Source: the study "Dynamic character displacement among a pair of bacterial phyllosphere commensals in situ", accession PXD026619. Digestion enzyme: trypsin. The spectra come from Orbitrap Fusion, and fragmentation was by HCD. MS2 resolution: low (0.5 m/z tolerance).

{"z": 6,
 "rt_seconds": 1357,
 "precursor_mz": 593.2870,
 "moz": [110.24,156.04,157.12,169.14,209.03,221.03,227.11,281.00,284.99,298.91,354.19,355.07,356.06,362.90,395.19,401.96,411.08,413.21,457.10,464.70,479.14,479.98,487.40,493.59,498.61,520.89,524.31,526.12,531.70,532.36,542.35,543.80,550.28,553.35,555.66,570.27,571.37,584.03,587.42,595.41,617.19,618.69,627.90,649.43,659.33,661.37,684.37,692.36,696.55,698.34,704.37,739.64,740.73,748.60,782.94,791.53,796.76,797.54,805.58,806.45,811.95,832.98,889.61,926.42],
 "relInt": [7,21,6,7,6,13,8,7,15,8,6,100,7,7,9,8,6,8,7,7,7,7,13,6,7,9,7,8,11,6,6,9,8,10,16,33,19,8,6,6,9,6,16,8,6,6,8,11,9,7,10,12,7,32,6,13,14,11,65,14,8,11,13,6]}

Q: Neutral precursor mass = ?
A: Take the m/z, subtract 1.00728, multiply what remains by 6, and you get 3553.678 Da.

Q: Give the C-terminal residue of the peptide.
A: Histidine (H)

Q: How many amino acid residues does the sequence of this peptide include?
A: The peptide has 35 residues.

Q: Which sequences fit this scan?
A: IDRANPGSDSRPTAGNPALATTHAPEHQAAHGEAH, 0.99

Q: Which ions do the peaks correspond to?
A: 156.04: y1, 227.11: y2, 413.21: y4, 550.28: y5, 692.36: y7, 543.80: y10^2, 627.90: y12^2, 832.98: y16^2, 617.19: y18^3, 570.27: b5, 362.90: b7^2, 926.42: b9, 684.37: b13^2, 748.60: b15^2, 805.58: b16^2, 791.53: b24^3, 209.03: y2-H2O, 395.19: y4-H2O, 649.43: y19^3 or b6-H2O, 889.61: y17^2 or b18^2, 110.24: H immonium

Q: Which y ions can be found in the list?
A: y1, y2, y4, y5, y7, y10, y12, y16 and y18.

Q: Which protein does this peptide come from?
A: NADH-quinone oxidoreductase chain 13 (NS258_06780, A0A147JAB1, Sphingomonas sanguinis), residues 482 to 516; the same sequence is also encoded elsewhere (other genes: 2).

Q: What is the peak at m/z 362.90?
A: The ion b7^2 accounts for m/z 362.90: the first 7 residues (IDRANPG), charge 2+.

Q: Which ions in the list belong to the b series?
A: b5, b7, b9, b13, b15, b16 and b24.